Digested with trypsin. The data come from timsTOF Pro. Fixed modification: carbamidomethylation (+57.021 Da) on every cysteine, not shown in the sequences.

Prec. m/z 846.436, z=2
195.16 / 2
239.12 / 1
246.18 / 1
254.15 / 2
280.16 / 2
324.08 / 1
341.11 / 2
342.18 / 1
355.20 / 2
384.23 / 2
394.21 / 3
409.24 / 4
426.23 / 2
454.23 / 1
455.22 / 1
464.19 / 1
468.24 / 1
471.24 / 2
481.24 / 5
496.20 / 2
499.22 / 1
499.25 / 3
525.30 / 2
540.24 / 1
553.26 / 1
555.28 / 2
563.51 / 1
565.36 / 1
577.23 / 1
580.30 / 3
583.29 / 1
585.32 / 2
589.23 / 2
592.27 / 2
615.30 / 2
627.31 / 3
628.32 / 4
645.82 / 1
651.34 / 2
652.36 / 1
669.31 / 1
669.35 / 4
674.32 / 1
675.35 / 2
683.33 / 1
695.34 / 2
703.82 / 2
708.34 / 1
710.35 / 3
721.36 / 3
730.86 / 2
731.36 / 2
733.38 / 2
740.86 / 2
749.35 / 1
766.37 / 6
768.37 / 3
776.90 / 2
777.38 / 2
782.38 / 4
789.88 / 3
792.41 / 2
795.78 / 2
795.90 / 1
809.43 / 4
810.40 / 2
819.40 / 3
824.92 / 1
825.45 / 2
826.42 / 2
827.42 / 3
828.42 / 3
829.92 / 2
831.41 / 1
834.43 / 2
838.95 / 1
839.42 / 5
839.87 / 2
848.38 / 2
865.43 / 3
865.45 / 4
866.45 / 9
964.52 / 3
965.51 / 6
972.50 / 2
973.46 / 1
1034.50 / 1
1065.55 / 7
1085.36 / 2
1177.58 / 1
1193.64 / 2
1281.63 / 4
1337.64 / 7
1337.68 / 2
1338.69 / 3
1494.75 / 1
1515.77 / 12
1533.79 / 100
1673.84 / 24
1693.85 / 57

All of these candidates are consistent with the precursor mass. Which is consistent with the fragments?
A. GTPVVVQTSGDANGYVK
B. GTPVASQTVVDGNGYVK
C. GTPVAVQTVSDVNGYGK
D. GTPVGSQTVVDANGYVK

GTPVGSQTVVDANGYVK, candidate D.

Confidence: confident
Identified fragments: 246.18 (y_2), 409.24 (y_3), 580.30 (y_5), 651.34 (y_6), 766.37 (y_7), 865.45 (y_8), 964.52 (y_9), 1065.55 (y_10), 1337.68 (y_13), 1533.79 (y_15), 355.20 (b_4), 499.25 (b_6), 627.31 (b_7), 827.42 (b_9), 749.35 (y_7-17), 1515.77 (y_15-18), 394.21 (b_5-18), 481.24 (b_6-18), 710.35 (b_8-18), 809.43 (b_9-18), 810.40 (b_9-17), 254.15 (internal PVG), 828.42 (b_9 M+1)